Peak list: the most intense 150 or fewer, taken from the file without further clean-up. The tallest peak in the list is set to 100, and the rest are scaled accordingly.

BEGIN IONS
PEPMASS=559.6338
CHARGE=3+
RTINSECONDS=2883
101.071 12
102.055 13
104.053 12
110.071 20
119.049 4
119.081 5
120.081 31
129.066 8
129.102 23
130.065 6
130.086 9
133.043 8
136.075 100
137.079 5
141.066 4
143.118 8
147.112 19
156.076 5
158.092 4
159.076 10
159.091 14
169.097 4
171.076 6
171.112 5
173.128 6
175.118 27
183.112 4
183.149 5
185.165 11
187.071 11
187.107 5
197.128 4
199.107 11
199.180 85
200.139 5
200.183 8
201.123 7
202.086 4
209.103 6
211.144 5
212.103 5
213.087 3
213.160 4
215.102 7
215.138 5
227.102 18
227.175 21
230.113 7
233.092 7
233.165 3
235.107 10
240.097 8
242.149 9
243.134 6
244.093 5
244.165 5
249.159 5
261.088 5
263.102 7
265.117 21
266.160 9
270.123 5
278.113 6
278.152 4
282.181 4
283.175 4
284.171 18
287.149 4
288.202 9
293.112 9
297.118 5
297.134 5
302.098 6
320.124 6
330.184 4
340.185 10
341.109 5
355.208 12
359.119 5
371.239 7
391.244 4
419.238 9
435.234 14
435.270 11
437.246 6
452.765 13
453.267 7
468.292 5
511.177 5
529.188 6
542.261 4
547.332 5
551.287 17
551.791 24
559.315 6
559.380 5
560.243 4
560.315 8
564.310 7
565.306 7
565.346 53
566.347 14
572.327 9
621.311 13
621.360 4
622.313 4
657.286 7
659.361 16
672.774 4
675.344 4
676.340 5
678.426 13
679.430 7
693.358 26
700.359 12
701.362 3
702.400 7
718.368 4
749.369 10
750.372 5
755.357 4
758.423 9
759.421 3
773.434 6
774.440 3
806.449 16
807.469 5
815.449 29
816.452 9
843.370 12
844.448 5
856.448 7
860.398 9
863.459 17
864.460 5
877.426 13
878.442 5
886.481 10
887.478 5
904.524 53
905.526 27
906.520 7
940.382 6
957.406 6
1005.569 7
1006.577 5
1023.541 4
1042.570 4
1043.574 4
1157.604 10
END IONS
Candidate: LIGEDGSTPELPLAHK
Confidence: 0.99
Mass error: +0.9 ppm
Share of listed intensity explained: 32%
Backbone bonds with an ion: 10 of 15
Source protein: Uncharacterized protein LOC116292758 (LOC116292758, A0A6P8HTF7)
Location: 3369-3384
Measured neutral mass: 1675.880 Da
Residues whose order the peaks leave open: G3-S7
Peak annotations:
a(2): 199.180
y(5): 565.346
y(8): 904.524
y(8) isotope: 905.526
y(1)-H2O: 129.102
b(2): 227.175
imm H: 110.071
y(1): 147.112
y(2): 284.171
y(5) isotope: 566.347
y(8)²⁺: 452.765
imm E: 102.055
y(6): 678.426
y(3): 355.208
internal-PEL: 340.185
y(1)-NH3: 130.086
internal-PLAH: 419.238
y(2)-H2O: 266.160
a(2) isotope: 200.183
y(9): 1005.569
y(6) isotope: 679.430
internal-ELPL: 453.267
internal-GED: 302.098
y(7): 807.469
y(4): 468.292
internal-GEDG: 359.119
y(9) isotope: 1006.577
b(8)-H2O: 755.357
internal-PLA: 282.181
y(5)²⁺: 283.175
internal-PELPLA: 621.360

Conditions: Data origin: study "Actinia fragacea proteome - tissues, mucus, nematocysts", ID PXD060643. organism=Actinia fragacea. Conditions of this sample: material: nematocysts; extract: SDT buffer protein extract, trypsin digest. Protein digestion was performed with trypsin. Data acquired on Q Exactive HF.